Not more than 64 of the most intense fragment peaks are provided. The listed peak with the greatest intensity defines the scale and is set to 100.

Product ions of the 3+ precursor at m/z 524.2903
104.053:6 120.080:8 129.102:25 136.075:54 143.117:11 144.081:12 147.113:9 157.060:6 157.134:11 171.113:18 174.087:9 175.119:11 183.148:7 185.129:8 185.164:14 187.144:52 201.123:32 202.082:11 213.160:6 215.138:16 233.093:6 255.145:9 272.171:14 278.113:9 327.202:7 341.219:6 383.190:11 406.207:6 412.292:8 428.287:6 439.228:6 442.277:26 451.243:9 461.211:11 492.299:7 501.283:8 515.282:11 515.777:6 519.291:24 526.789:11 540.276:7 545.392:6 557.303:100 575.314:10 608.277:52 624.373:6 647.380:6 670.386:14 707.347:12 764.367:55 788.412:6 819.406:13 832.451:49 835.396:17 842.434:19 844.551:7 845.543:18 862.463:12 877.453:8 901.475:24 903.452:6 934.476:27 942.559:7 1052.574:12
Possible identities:
1) YNKLPLGDIN(+0.98)GIPR 0.99
Chemical formula: C71H115N19O21 | Theoretical neutral mass: 1569.8515 Da | Precursor mass error: -1.5 ppm | Matched intensity: 37% | Backbone bonds with an ion: 9 of 13 | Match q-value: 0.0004 | Protein: Hydroxylamine reductase (hcp, A0A6N2UY24) | Protein positions: 438-451 | Taxon: Bacteroides intestinalis | Observed mass: 1569.849 Da
Assignments:
104.053 6 ?
120.080 8 ?
129.102 25 ?
136.075 54 immonium Y
143.117 11 ?
144.081 12 ?
147.113 9 ?
157.060 6 ?
157.134 11 ?
171.113 18 ?
174.087 9 ?
175.119 11 y1
183.148 7 ?
185.129 8 ?
185.164 14 ?
187.144 52 ?
201.123 32 ?
202.082 11 ?
213.160 6 ?
215.138 16 ?
233.093 6 ?
255.145 9 y2-NH3
272.171 14 y2
278.113 9 b2
327.202 7 ?
341.219 6 ?
383.190 11 internal-PLGD
406.207 6 b3
412.292 8 ?
428.287 6 ?
439.228 6 ?
442.277 26 y4
451.243 9 b8²⁺
461.211 11 ?
492.299 7 ?
501.283 8 b4-H2O
515.282 11 ?
515.777 6 ?
519.291 24 b4
526.789 11 y10²⁺
540.276 7 y5-NH3
545.392 6 ?
557.303 100 y5
575.314 10 ?
608.277 52 ?
624.373 6 ?
647.380 6 y12²⁺
670.386 14 y6
707.347 12 ?
764.367 55 ?
788.412 6 ?
819.406 13 ?
832.451 49 ?
835.396 17 ?
842.434 19 y8
844.551 7 ?
845.543 18 ?
862.463 12 ?
877.453 8 ?
901.475 24 b8
903.452 6 ?
934.476 27 ?
942.559 7 ?
1052.574 12 y10

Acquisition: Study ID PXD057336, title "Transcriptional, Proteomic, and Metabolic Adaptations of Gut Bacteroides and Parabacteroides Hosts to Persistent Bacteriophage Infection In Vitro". The protease used was trypsin. The peptide ions were fragmented by HCD; the mass spectrometer was Orbitrap Exploris 480.